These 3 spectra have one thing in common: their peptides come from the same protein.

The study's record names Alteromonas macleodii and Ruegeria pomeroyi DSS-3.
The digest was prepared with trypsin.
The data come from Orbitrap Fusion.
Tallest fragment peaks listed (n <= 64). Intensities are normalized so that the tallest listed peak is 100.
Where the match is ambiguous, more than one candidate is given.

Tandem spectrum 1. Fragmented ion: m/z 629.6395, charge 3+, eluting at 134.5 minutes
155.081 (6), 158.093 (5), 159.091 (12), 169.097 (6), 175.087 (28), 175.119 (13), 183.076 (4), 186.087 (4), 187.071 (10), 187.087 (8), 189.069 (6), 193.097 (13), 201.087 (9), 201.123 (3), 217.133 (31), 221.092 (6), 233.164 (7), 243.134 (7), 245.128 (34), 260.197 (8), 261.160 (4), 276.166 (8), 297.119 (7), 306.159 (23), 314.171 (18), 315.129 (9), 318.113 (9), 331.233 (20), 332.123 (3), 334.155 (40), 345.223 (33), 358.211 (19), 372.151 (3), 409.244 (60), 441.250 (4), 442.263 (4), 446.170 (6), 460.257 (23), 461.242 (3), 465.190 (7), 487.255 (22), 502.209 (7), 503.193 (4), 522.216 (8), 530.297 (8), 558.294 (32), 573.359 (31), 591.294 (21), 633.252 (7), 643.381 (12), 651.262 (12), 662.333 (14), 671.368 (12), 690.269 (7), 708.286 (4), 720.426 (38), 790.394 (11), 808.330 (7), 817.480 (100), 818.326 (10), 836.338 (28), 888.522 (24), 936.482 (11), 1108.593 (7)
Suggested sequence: FWMGEQGYAPFLEALK
Estimated confidence: 0.99
Not ruled out: none found
Ions assigned:
155.081 6 ?
158.093 5 int. QG-CO
159.091 12 imm W
169.097 6 int. AP
175.087 28 ?
175.119 13 ?
183.076 4 int. EA-H2O
186.087 4 int. QG
187.071 10 int. GE
187.087 8 ?
189.069 6 int. MG
193.097 13 int. GY-CO
201.087 9 int. EA
201.123 3 ?
217.133 31 int. PF-CO
221.092 6 int. GY
233.164 7 int. FL-CO
243.134 7 int. LE
245.128 34 int. PF
260.197 8 y2
261.160 4 int. FL
276.166 8 ?
297.119 7 int. GEQ-H2O
306.159 23 a2
314.171 18 int. LEA
315.129 9 int. GEQ
318.113 9 int. MGE
331.233 20 y3
332.123 3 ?
334.155 40 b2
345.223 33 ?
358.211 19 int. PFL
372.151 3 int. GEQG
409.244 60 y7++
441.250 4 ?
442.263 4 y4-H2O
446.170 6 int. MGEQ
460.257 23 ?
461.242 3 int. FLEA
465.190 7 b3
487.255 22 int. PFLE
502.209 7 ?
503.193 4 ?
522.216 8 b4
530.297 8 ?
558.294 32 int. PFLEA
573.359 31 y5
591.294 21 ?
633.252 7 b5-H2O
643.381 12 ?
651.262 12 b5
662.333 14 ?
671.368 12 ?
690.269 7 ?
708.286 4 ?
720.426 38 y6
790.394 11 ?
808.330 7 ?
817.480 100 y7
818.326 10 b7-H2O
836.338 28 b7
888.522 24 y8
936.482 11 ?
1108.593 7 y10

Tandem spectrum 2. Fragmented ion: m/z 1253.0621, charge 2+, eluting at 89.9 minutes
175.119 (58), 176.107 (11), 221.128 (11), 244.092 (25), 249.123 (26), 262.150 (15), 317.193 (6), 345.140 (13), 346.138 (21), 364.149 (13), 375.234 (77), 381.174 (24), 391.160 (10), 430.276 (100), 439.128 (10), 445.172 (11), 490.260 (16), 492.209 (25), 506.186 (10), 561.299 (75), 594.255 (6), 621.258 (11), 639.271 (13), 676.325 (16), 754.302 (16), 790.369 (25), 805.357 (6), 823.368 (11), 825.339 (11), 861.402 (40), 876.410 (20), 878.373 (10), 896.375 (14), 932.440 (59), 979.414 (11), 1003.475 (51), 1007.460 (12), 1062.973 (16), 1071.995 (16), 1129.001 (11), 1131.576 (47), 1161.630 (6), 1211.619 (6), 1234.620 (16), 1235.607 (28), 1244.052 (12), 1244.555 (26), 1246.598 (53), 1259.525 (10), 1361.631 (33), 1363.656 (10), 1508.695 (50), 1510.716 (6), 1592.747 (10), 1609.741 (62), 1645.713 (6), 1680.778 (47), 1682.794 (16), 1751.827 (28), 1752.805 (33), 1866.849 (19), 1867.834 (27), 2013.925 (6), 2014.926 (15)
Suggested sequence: FTDQFDAATFDDKAAANDADLSR
Estimated confidence: 0.99
Not ruled out: none found
Ions assigned:
175.119 58 y1
176.107 11 ?
221.128 11 a2
244.092 25 int. DQ
249.123 26 b2
262.150 15 y2
317.193 6 ?
345.140 13 int. TDQ
346.138 21 b3-H2O
364.149 13 b3
375.234 77 y3
381.174 24 ?
391.160 10 int. DQF
430.276 100 ?
439.128 10 ?
445.172 11 ?
490.260 16 y4
492.209 25 b4
506.186 10 int. DQFD
561.299 75 y5
594.255 6 ?
621.258 11 ?
639.271 13 b5
676.325 16 y6
754.302 16 b6
790.369 25 y7
805.357 6 ?
823.368 11 ?
825.339 11 b7
861.402 40 y8
876.410 20 y17++
878.373 10 b8-H2O
896.375 14 b8
932.440 59 y9
979.414 11 b9-H2O
1003.475 51 y10
1007.460 12 y19++
1062.973 16 y20-NH3++
1071.995 16 ?
1129.001 11 y21++
1131.576 47 y11
1161.630 6 ?
1211.619 6 ?
1234.620 16 ?
1235.607 28 ?
1244.052 12 p-H2O++
1244.555 26 p-NH3++
1246.598 53 y12
1259.525 10 b11
1361.631 33 y13
1363.656 10 ?
1508.695 50 y14
1510.716 6 ?
1592.747 10 ?
1609.741 62 y15
1645.713 6 ?
1680.778 47 y16
1682.794 16 ?
1751.827 28 y17
1752.805 33 ?
1866.849 19 y18
1867.834 27 ?
2013.925 6 y19
2014.926 15 ?

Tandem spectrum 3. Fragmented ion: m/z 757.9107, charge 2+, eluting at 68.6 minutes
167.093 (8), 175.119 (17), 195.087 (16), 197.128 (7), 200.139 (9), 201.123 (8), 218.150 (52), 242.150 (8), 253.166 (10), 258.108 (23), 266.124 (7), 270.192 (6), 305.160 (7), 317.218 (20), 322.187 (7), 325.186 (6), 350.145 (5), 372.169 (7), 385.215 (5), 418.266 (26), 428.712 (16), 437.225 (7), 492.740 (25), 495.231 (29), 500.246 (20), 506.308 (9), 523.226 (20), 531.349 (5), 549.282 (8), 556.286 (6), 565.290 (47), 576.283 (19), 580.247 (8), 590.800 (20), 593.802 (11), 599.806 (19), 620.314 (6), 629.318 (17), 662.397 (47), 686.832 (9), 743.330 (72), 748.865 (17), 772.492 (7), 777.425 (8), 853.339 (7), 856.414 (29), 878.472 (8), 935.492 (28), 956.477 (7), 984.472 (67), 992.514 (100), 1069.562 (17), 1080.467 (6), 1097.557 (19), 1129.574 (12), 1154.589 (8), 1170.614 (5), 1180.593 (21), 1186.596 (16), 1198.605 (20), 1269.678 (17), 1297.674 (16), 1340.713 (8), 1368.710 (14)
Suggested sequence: LRDDAGDLQITVAK
Estimated confidence: 0.99
Not ruled out: none found
Ions assigned:
167.093 8 ?
175.119 17 ?
195.087 16 ?
197.128 7 ?
200.139 9 y2-H2O
201.123 8 y2-NH3
218.150 52 y2
242.150 8 int. LQ
253.166 10 b2-NH3
258.108 23 ?
266.124 7 ?
270.192 6 b2
305.160 7 ?
317.218 20 y3
322.187 7 ?
325.186 6 ?
350.145 5 ?
372.169 7 b7++
385.215 5 b3
418.266 26 y4
428.712 16 b8++
437.225 7 ?
492.740 25 b9++
495.231 29 ?
500.246 20 b4
506.308 9 ?
523.226 20 ?
531.349 5 y5
549.282 8 b10++
556.286 6 ?
565.290 47 ?
576.283 19 ?
580.247 8 ?
590.800 20 b11-H2O++
593.802 11 ?
599.806 19 b11++
620.314 6 ?
629.318 17 ?
662.397 47 ?
686.832 9 ?
743.330 72 b7
748.865 17 ?
772.492 7 y7
777.425 8 ?
853.339 7 ?
856.414 29 b8
878.472 8 ?
935.492 28 ?
956.477 7 a9
984.472 67 b9
992.514 100 ?
1069.562 17 a10
1080.467 6 ?
1097.557 19 b10
1129.574 12 ?
1154.589 8 ?
1170.614 5 a11
1180.593 21 b11-H2O
1186.596 16 ?
1198.605 20 b11
1269.678 17 a12
1297.674 16 b12
1340.713 8 a13
1368.710 14 b13
Likely interfering peptide: AADAGHGGTDGVALFR, charge 2, m/z 757.87; its peaks: 175.119 y1, 258.108 b3, 322.187 y2, 506.308 y4, 523.226 b6, 580.247 b7, 662.397 y6, 777.425 y7, 853.339 b10, 878.472 y8, 935.492 y9, 992.514 y10, 1080.467 b13, 1129.574 y11, 1186.596 y12

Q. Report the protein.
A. Na(+)-translocating NADH-quinone reductase subunit C (nqrC, Q5LLI9, Ruegeria pomeroyi).

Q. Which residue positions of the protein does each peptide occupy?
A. FTDQFDAATFDDKAAANDADLSR (94-116), LRDDAGDLQITVAK (205-218), FWMGEQGYAPFLEALK (248-263).

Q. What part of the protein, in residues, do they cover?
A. 53 of 267 residues covered (20%).